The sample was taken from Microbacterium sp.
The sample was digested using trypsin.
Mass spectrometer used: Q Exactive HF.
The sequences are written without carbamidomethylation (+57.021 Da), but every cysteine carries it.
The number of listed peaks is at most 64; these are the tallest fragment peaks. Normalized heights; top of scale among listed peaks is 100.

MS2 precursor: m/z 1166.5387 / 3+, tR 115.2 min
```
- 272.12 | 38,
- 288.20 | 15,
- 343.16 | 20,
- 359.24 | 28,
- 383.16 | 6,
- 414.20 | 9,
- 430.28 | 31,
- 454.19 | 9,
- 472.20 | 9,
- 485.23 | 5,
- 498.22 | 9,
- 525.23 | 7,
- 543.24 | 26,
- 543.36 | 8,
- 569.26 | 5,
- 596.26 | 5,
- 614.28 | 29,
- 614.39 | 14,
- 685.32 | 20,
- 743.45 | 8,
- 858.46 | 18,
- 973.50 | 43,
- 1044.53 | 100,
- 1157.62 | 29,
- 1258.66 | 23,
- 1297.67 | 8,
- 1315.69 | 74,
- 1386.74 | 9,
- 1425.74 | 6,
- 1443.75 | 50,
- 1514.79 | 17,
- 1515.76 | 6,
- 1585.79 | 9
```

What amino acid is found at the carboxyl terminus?
R, that is, arginine.

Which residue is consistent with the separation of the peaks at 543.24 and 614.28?
Taking the difference yields 71.04, in agreement with alanine (A), residue mass 71.04.

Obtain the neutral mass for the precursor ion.
It comes to 3496.594 Da, via (m/z − 1.00728) × 3.

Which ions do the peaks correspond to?
288.20 -> y2 +LR | 359.24 -> y3 +A | 430.28 -> y4 +A | 543.36 -> y5 +L | 614.39 -> y6 +A | 743.45 -> y7 +E | 858.46 -> y8 +D | 973.50 -> y9 +D | 1044.53 -> y10 +A | 1157.62 -> y11 +L | 1258.66 -> y12 +T | 1315.69 -> y13 +G | 1386.74 -> y14 +A | 1443.75 -> y15 +G | 1514.79 -> y16 +A | 1585.79 -> y17 +A | 272.12 -> b3 +AAE | 343.16 -> b4 +A | 472.20 -> b5 +E | 543.24 -> b6 +A | 614.28 -> b7 +A | 685.32 -> b8 +A | 1297.67 -> y13-H2O | 1425.74 -> y15-H2O | 454.19 -> b5-H2O | 525.23 -> b6-H2O | 596.26 -> b7-H2O

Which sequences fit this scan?
AAEAEAAAGDDFGGQSFTSEAAGAGTLADDEALAALR (confidence 0.99)

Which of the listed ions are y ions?
y2, y3, y4, y5, y6, y7, y8, y9, y10, y11, y12, y13, y14, y15, y16 and y17.

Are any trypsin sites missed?
No site was missed.

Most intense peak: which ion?
The annotation at m/z 1044.53 is y10, which stands for the last 10 residues (ADDEALAALR), charge 1+.